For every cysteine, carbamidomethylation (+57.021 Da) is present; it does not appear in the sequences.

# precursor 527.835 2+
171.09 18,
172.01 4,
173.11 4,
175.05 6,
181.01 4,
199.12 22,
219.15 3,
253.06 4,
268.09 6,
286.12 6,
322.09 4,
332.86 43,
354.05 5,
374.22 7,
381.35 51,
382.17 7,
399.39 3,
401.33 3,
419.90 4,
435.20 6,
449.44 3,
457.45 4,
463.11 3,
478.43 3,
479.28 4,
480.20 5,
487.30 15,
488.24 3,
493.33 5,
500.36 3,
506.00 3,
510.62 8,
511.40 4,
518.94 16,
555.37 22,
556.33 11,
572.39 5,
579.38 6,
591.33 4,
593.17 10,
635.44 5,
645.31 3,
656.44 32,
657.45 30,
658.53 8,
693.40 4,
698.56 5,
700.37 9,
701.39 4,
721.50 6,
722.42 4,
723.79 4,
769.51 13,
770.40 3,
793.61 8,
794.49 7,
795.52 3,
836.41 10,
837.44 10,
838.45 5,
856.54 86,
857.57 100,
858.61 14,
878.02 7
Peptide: VVSITGPLIR 99%
Formula: C48H87N13O13 | Calculated mass: 1053.6546 Da | Bond coverage: 6 of 9 | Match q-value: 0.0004 | Protein: Stalled ribosome sensor GCN1 (GCN1, Q92616) | Protein positions: 2303-2312 | Species: Homo sapiens | Observed mass: 1053.655 Da | Cleavage: one end was not made by the enzyme
Fragment annotation:
171.09 18 [a2],
172.01 4 [none],
173.11 4 [none],
175.05 6 [y1],
181.01 4 [none],
199.12 22 [b2],
219.15 3 [none],
253.06 4 [none],
268.09 6 [b3-H2O],
286.12 6 [b3],
322.09 4 [none],
332.86 43 [none],
354.05 5 [none],
374.22 7 [none],
381.35 51 [b4-H2O],
382.17 7 [b4-H2O M+1],
399.39 3 [b4],
401.33 3 [y3],
419.90 4 [none],
435.20 6 [none],
449.44 3 [none],
457.45 4 [none],
463.11 3 [none],
478.43 3 [none],
479.28 4 [none],
480.20 5 [none],
487.30 15 [none],
488.24 3 [none],
493.33 5 [none],
500.36 3 [b5],
506.00 3 [none],
510.62 8 [none],
511.40 4 [none],
518.94 16 [parent-H2O++],
555.37 22 [y5],
556.33 11 [none],
572.39 5 [none],
579.38 6 [none],
591.33 4 [none],
593.17 10 [none],
635.44 5 [none],
645.31 3 [none],
656.44 32 [y6],
657.45 30 [none],
658.53 8 [none],
693.40 4 [none],
698.56 5 [none],
700.37 9 [none],
701.39 4 [none],
721.50 6 [none],
722.42 4 [none],
723.79 4 [none],
769.51 13 [y7],
770.40 3 [y7 M+1],
793.61 8 [none],
794.49 7 [none],
795.52 3 [none],
836.41 10 [none],
837.44 10 [none],
838.45 5 [none],
856.54 86 [y8],
857.57 100 [none],
858.61 14 [none],
878.02 7 [none]

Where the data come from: Material from Homo sapiens was analysed. Recorded for this sample: strain: HEK293 Flp-In T-REx; material: centrosome-nucleus complexes; extract: streptavidin pull-down (BioID). The digesting enzyme was trypsin. Acquired on Orbitrap Fusion with CID. Low-resolution MS/MS; allow 0.5 m/z on fragment masses.